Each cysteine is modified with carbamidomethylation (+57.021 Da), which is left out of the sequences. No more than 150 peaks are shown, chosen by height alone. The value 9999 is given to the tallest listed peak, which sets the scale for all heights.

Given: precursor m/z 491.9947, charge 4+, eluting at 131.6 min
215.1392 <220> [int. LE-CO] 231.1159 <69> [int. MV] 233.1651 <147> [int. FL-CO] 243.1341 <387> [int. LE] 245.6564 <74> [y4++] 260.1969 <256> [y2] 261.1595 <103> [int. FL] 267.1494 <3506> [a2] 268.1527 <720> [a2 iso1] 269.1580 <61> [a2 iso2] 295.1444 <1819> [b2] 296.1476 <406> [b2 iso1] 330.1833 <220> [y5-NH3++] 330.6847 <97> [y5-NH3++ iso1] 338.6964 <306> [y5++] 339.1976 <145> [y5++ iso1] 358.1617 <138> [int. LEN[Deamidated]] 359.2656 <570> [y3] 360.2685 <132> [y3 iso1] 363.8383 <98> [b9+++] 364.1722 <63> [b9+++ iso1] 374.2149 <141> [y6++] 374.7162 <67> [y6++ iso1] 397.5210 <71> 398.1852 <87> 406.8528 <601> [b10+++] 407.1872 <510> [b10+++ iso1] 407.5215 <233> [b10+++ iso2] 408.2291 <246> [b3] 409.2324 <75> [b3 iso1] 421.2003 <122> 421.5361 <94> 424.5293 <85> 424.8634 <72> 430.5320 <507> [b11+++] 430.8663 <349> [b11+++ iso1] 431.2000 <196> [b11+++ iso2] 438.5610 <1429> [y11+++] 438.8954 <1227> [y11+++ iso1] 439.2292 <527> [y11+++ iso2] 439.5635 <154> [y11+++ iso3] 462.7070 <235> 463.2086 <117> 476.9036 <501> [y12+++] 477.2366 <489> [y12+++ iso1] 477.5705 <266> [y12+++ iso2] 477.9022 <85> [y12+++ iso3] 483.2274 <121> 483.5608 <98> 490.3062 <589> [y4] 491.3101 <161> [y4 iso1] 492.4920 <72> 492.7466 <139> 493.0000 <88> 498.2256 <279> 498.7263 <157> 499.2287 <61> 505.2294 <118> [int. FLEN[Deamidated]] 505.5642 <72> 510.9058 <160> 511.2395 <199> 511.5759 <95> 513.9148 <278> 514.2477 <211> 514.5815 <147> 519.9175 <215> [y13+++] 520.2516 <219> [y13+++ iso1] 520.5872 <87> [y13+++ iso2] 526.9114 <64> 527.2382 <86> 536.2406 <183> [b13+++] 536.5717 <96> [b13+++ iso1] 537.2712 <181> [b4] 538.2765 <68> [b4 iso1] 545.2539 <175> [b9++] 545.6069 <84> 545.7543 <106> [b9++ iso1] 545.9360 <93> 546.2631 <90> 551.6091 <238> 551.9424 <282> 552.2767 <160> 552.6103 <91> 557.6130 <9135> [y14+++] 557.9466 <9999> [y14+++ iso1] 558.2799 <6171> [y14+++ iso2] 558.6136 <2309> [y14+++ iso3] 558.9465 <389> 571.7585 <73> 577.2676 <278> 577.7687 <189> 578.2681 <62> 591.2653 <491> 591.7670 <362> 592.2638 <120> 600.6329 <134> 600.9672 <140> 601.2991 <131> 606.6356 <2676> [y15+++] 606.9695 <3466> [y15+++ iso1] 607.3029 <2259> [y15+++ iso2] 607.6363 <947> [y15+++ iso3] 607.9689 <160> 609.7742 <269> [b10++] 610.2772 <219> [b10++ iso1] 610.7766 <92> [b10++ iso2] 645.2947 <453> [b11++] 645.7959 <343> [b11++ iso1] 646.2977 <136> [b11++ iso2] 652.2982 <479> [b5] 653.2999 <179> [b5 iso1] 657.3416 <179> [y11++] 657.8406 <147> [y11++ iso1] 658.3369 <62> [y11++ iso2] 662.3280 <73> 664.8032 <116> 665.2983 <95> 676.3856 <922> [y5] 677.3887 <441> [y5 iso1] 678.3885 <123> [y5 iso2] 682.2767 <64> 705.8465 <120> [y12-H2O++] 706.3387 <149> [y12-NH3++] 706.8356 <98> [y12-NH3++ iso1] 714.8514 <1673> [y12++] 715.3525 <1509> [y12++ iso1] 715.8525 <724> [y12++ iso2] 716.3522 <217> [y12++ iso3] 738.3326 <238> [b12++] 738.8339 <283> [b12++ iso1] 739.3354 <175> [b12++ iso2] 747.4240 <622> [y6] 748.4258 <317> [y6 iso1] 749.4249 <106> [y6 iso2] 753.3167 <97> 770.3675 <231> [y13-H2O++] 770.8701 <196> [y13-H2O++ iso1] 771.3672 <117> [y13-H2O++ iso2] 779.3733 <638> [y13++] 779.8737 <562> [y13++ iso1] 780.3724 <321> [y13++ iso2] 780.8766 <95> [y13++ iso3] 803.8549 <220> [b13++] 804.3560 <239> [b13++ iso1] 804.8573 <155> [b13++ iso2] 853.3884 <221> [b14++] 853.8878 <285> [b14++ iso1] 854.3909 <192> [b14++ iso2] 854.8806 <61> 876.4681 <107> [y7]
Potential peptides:
- FFLEN[Deamidated]GKHDEAWMVLK, confident, 99%
Molecular formula: C92H133N21O25S
Share of listed intensity explained: 91%
Backbone bonds with an ion: 11 of 15
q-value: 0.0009
From protein: Synaptic vesicle glycoprotein 2A (Sv2a, Q9JIS5)
Location: 360-375
Observed mass: 1963.950 Da
Order taken from the database: G6-D9, L15-K16

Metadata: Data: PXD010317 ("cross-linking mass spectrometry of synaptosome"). The material is from Mus musculus. Recorded for this sample: run type: fraction series; strain: C57BL/6; material: hippocampus; extract: synaptosome fraction; treatment: DSSO cross-linking; fraction: SCX fraction 19. For digestion, trypsin was used. Fragment spectra were generated by CID and measured on LTQ Orbitrap Elite.